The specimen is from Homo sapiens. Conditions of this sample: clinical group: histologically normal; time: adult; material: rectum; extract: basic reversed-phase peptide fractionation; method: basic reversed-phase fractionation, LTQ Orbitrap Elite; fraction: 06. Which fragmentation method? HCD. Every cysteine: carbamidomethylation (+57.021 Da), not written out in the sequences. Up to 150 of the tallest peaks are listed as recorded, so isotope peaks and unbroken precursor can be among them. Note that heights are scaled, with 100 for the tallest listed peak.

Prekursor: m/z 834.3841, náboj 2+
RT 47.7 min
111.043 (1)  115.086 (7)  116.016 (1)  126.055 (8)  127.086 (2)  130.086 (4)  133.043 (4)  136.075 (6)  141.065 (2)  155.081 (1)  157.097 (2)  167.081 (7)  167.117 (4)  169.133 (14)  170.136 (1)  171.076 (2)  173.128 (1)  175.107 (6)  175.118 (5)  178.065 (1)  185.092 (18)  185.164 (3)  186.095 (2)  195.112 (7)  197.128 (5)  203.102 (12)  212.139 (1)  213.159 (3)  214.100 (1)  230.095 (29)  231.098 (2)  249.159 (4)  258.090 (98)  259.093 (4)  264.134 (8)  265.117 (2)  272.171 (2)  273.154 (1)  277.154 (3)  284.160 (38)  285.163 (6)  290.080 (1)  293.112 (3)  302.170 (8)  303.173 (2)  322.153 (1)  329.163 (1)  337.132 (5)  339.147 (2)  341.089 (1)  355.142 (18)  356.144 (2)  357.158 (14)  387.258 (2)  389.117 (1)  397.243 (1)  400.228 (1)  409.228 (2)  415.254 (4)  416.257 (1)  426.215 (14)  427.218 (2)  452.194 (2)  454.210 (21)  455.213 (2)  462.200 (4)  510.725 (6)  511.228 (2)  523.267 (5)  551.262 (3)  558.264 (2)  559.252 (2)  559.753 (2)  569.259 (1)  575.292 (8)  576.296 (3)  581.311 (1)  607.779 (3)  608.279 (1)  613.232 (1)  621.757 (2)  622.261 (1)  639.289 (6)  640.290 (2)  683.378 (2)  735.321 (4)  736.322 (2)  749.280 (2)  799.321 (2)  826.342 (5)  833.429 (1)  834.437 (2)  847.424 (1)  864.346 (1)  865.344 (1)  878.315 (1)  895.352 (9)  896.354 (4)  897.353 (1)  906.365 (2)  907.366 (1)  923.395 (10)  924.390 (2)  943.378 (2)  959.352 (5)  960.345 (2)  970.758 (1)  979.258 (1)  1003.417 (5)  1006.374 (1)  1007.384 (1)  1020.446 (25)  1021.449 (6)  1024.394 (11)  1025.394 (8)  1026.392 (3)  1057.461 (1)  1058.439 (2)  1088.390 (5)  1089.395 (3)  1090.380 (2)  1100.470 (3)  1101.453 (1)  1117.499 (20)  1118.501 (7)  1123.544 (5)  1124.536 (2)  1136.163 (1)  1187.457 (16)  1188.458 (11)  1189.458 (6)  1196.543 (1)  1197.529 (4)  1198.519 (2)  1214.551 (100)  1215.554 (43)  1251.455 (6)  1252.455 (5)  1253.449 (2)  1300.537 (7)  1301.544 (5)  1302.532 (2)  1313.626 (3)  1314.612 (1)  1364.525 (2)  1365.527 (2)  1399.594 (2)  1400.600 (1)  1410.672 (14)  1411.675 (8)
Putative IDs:
1. PCPVPPPPPCCHPR (confidence 99%)
PTMs: only the fixed ones
Formula: C72H110N22O18S3
Mass error: +0.4 ppm
Residues whose order the peaks leave open: P1-C2, P9-C10
Annotation:
imm(C(cam)) 133.043
int. PP-CO 167.117
int. PV-CO 169.133
int. PV-CO isotope 170.136
y1 175.118
int. PP 195.112
int. PV 197.128
a2 230.095
a2 isotope 231.098
b2 258.090
b2 isotope 259.093
y2 272.171
b3-H2O 337.132
b3 355.142
b3 isotope 356.144
int. CPV 357.158
y3 409.228
a4 426.215
a4 isotope 427.218
int. PPPC 452.194
b4 454.210
b4 isotope 455.213
y7 2+ 462.200
y8 2+ 510.725
y8 2+ isotope 511.228
a5 523.267
b5 551.262
y9 2+ 559.252
y9 2+ isotope 559.753
y4 569.259
y10 2+ 607.779
y10 2+ isotope 608.279
int. PPPCCH 749.280
y6 826.342
y7-NH3 906.365
y7-NH3 isotope 907.366
y7 923.395
y7 isotope 924.390
y8-NH3 1003.417
y8 1020.446
y8 isotope 1021.449
y9-NH3 1100.470
y9 1117.499
y9 isotope 1118.501
y10-NH3 1197.529
y10 1214.551
y10 isotope 1215.554
y11 1313.626
y12 1410.672
y12 isotope 1411.675